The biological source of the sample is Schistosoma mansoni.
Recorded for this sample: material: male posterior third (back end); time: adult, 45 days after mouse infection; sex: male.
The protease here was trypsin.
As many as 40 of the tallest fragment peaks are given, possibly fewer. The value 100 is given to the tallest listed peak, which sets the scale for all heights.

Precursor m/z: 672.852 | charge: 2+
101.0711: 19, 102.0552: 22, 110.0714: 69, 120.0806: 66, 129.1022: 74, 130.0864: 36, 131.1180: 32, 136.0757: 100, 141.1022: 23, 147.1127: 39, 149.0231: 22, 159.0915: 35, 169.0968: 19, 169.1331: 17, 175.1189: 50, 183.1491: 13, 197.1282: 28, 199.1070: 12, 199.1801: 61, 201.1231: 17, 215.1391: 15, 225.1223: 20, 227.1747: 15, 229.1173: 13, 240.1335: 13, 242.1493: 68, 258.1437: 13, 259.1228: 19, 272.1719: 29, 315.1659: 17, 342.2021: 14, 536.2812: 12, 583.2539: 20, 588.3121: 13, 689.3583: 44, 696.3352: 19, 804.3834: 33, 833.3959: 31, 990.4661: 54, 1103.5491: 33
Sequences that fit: {"LIDAVHLFC(cam)EK": "99%"}
Mods: carbamidomethylation on C9; Molecular formula: C61H97N15O17S; Calculated monoisotopic mass: 1343.6908 Da; Matched intensity: 38%; Bond coverage: 6 of 10; From protein: Eukaryotic translation initiation factor 3 subunit M (A0A5K4F9L7); Location: 84-94; Taxon: Schistosoma mansoni; Measured neutral mass: 1343.689 Da; Stretches of unproven order: A4-V5, F8-E10
Assigned peaks: 129.10 -> y1-H2O | 110.07 -> imm. H | 120.08 -> imm. F | 199.18 -> a2 | 147.11 -> y1 | 130.09 -> y1-NH3 | 833.40 -> y6 | 102.06 -> imm. E | 583.25 -> y4 | 696.34 -> y5 | 227.17 -> b2 | 342.20 -> b3 | 258.14 -> y2-H2O